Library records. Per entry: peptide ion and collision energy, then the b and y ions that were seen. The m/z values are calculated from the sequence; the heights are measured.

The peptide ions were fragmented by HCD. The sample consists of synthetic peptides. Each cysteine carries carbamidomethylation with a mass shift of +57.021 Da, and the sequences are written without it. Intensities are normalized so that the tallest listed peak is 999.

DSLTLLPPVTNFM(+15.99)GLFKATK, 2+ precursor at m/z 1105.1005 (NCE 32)
147.113 21 y1
203.066 49 b2
248.160 43 y2
316.150 143 b3
319.198 93 y3
417.198 468 b4
447.293 48 y4
530.282 341 b5
594.361 54 y5
637.334 8 y11++
643.366 110 b6
707.445 7 y6
735.395 77 y13++
764.466 55 y7
783.921 999 y14++
840.463 41 y15++
911.502 33 y8
1058.570 38 y9
1151.631 11 b11
1172.613 26 y10
1273.661 64 y11
1372.729 19 y12
1469.782 91 y13
1566.835 913 y14
1679.919 43 y15
1793.003 10 y16

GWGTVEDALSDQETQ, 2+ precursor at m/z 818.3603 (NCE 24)
147.076 999 y1
244.108 65 b2
248.124 931 y2
377.167 91 y3
402.177 70 b4
501.246 119 b5
505.225 103 y4
620.252 113 y5
630.288 118 b6
707.284 439 y6
745.315 79 b7
816.352 174 b8
820.368 206 y7
891.405 80 y8
929.436 420 b9
1016.468 105 b10
1131.495 97 b11
1135.475 88 y10
1259.554 132 b12
1388.596 275 b13

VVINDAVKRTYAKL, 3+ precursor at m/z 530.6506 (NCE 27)
132.102 52 y1
199.144 231 b2
260.197 20 y2
298.176 3 y5++
312.228 12 b3
331.234 6 y3
426.271 3 b4
494.297 3 y4
525.327 46 y9++
582.840 52 y10++
595.345 3 y5
612.335 3 b6
639.862 282 y11++
665.878 4 b12++
696.404 999 y12++
729.925 37 b13++
745.938 170 y13++
751.446 12 y6
879.541 7 y7
978.609 4 y8
1049.647 4 y9
1164.674 2 y10

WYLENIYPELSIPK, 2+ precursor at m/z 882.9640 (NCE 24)
147.113 22 y1
244.166 454 y2
350.150 500 b2
357.250 37 y3
444.282 83 y4
463.234 196 b3
557.366 39 y5
592.277 148 b4
706.320 87 b5
708.393 25 y12++
783.461 609 y7
819.404 214 b6
946.524 999 y8
982.467 106 b7
1059.609 222 y9
1173.651 373 y10
1302.694 296 y11
1321.646 18 b10
1415.778 406 y12
1521.762 29 b12
1578.841 33 y13

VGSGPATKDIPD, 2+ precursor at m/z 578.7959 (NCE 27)
134.045 4 y1
157.097 35 b2
231.098 999 y2
244.129 25 b3
301.151 29 b4
344.182 12 y3
398.203 4 b5
407.209 17 b9++
428.724 70 y8++
457.235 27 y9++
463.751 11 b10++
469.241 9 b6
500.751 14 y10++
512.277 25 b11++
529.262 10 y11++
570.288 47 b7
587.304 16 y5
688.351 20 y6
698.383 9 b8
759.388 10 y7
813.410 56 b9
856.441 76 y8
913.463 29 y9
926.494 549 b10
1000.495 17 y10
1057.516 32 y11

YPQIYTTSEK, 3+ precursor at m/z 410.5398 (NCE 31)
147.113 999 y1
276.155 326 y2
363.187 965 y3
389.182 554 b3
464.235 351 y4
502.266 400 b4
1066.542 221 y9